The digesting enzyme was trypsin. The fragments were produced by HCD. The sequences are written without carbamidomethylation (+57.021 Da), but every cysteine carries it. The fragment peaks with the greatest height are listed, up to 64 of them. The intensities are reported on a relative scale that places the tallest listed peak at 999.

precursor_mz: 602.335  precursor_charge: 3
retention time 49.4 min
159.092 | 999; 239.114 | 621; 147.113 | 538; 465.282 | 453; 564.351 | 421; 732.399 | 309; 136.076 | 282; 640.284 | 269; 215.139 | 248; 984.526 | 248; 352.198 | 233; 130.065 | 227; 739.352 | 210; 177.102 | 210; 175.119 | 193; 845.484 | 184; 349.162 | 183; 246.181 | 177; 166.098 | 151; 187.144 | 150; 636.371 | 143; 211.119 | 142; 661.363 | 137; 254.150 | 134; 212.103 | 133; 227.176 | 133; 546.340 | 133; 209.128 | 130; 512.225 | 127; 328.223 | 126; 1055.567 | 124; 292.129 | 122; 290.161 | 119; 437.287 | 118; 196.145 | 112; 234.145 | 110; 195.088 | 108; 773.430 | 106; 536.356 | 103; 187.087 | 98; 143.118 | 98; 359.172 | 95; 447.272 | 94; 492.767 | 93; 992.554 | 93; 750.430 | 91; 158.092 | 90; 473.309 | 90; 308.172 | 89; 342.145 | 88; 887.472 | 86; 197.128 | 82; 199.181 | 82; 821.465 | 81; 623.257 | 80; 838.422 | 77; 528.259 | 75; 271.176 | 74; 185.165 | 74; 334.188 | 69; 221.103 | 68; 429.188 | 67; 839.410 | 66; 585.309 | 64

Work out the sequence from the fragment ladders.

Precursor: m/z 602.335; charge: 3+; neutral mass: 1803.983 Da.

Stepping through the y ions from the C-terminus, beginning from water plus a proton (19.018):
y1 147.113: +128.095 = K
y2 246.181: +99.068 = V
y4 473.309: +227.128 = tentatively A + R, or L/I + N, or Q + V, order unknown
y5 636.371: +163.062 = Y
y6 773.430: +137.059 = H
y7 887.472: +114.042 = N
y8 984.526: +97.054 = P
y9 1055.567: +71.041 = A
The last y ion falls 749.42 short of MH+, which corresponds to an open gap

Here is the b series, read from the N-terminus and starting from a proton (1.007):
b2 239.114: +238.107 = tentatively H + T, order unknown
b3 352.198: +113.084 = L/I
b4 465.282: +113.084 = L/I
b5 564.351: +99.069 = V
b6 750.430: +186.079 = W
b7 821.465: +71.035 = A

That gives <gap 238.107>LLVWAPNHY<gap 227.128>VK; these steps do not settle the rest. Any L could be I.

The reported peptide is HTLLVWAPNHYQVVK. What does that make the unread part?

Gap 238.107 -> HT (238.107)
Gap 227.128 -> QV (227.127)
Whole peptide: calculated 1803.978 Da, measured 1803.983.

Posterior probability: 0.99
Peak identities:
136.076 Y immonium
147.113 y1
159.092 W immonium
187.144 internal-TL-28
197.128 internal-TL-18
199.181 internal-LL-28
211.119 a2
212.103 internal-PN
215.139 internal-TL
221.103 b2-18
227.176 internal-LL
239.114 b2
246.181 y2
292.129 internal-YQ
328.223 y3-17
334.188 b3-18
349.162 internal-PNH
352.198 b3
429.188 internal-HYQ
437.287 a4
447.272 b4-18
465.282 b4
473.309 y4
492.767 y8^2
512.225 internal-PNHY
528.259 internal-HYQV
536.356 a5
546.340 b5-18
564.351 b5
585.309 b10^2
636.371 y5
640.284 internal-PNHYQ
739.352 internal-PNHYQV
750.430 b6
773.430 y6
821.465 b7
887.472 y7
984.526 y8
1055.567 y9